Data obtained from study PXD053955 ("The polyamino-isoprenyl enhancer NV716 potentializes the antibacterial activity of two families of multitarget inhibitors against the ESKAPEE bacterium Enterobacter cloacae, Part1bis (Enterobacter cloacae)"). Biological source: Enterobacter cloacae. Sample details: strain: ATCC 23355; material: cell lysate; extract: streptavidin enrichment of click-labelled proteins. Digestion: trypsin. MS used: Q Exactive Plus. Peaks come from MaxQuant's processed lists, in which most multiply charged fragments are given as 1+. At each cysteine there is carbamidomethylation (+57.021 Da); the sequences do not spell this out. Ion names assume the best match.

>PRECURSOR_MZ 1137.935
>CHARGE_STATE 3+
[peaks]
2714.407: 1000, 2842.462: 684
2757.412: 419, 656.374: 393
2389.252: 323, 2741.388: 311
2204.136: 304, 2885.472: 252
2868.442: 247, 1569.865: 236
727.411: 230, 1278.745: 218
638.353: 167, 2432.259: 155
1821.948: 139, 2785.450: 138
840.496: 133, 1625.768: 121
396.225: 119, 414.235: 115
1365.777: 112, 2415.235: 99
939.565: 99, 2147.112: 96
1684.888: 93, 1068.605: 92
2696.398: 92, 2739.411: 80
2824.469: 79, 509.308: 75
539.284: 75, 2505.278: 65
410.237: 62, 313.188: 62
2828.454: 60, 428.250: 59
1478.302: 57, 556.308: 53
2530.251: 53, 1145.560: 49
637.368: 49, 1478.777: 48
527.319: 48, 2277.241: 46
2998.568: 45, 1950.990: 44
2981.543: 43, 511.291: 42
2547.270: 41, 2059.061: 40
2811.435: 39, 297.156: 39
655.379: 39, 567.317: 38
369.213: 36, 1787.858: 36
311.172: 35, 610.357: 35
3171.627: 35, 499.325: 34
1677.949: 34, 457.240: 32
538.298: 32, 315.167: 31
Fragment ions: 297.156 (internal-VNT-18), 313.188 (b_3), 315.167 (internal-VNT), 396.225 (b_4-18), 414.235 (b_4), 428.250 (internal-VNTL), 457.240 (internal-IDGK[+43.0058]), 499.325 (a_5), 509.308 (b_5-18), 527.319 (b_5), 567.317 (b_6-17), 637.368 (b_7-18), 638.353 (b_7-17), 655.379 (b_7), 656.374 (y_6), 727.411 (y_7), 840.496 (y_8), 939.565 (y_9), 1068.605 (y_10), 1278.745 (y_12), 1365.777 (y_13), 1569.865 (y_15), 1684.888 (y_16), 1821.948 (y_17), 1950.990 (y_18), 2147.112 (y_20), 2204.136 (y_21), 2415.235 (y_23-17), 2432.259 (y_23), 2530.251 (y_24-17), 2547.270 (y_24), 2739.411 (b_27-17), 2757.412 (y_26), 2811.435 (y_27-17), 2828.454 (y_27), 2868.442 (y_28-17), 2885.472 (y_28), 2981.543 (y_29-17), 2998.568 (y_29)
Candidate sequences:
1. VVNTLGAPIDGK[+43.0058]GPVEHDGFSPIEVIAPGVIDR, 90%
Modifications: carbamylation on K12 | Calculated monoisotopic mass: 3410.7834 Da | Bonds covered: 20 of 32 | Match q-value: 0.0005 | Order not fixed by the main ion series: V1-N3, P8-I9, G11-K12, P14-V15, G19-F20, P22-I23, P28-R33